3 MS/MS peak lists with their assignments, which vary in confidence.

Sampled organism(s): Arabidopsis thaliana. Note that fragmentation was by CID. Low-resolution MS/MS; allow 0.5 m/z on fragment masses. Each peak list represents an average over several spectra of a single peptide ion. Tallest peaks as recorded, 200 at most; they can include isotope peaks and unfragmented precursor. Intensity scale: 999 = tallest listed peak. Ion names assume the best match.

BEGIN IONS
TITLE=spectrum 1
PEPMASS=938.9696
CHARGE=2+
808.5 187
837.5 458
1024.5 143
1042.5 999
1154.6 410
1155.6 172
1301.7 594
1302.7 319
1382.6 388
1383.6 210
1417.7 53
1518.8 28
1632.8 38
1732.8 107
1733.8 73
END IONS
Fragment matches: y9 at 1154.6, y10 +F at 1301.7, b11 at 1382.6, y8-NH3 at 1024.5, a6 at 808.5, y9 M+1 at 1155.6, y10 M+1 at 1302.7, b11 M+1 at 1383.6
Assignment: (itraq4)-TNTDFLPYNGDGFK(itraq4) [possible]

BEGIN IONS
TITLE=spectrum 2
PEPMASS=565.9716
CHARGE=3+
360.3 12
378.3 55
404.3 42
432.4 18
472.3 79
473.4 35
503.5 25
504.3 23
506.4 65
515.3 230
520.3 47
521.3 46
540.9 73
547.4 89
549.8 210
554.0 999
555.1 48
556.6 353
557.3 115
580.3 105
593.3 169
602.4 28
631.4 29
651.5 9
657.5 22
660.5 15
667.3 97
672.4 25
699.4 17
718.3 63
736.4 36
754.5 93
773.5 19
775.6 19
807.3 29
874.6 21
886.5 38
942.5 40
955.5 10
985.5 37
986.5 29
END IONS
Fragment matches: y2 +SK(itraq4) at 378.3, y4 +SD at 580.3, y5 +S at 667.3, y6 +S at 754.5, b5 at 672.4, b8 +QAA at 942.5, b9^2 +S at 515.3, b11^2 +SS at 602.4, y6-H2O at 736.4, b9-H2O^2 at 506.4, b10-H2O^2 at 549.8, b11-H2O^2 at 593.3
Assignment: (itraq4)-ITAELQAASSSDSK(itraq4) [probable]
Calculated mass: 1694.8930 Da; Matched intensity: 33%

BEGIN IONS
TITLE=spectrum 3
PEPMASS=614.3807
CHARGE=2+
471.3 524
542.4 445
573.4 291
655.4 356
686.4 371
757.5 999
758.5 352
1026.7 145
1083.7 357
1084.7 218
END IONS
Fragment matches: y5 at 573.4, y6 +L at 686.4, y7 +A at 757.5, y10 +GLV at 1026.7, b4 at 471.3, b5 +A at 542.4, b6 +L at 655.4, y7 M+1 at 758.5
Assignment: (itraq4)-GGLVALVEGLR [probable]
Calculated mass: 1226.7469 Da; Matched intensity: 86%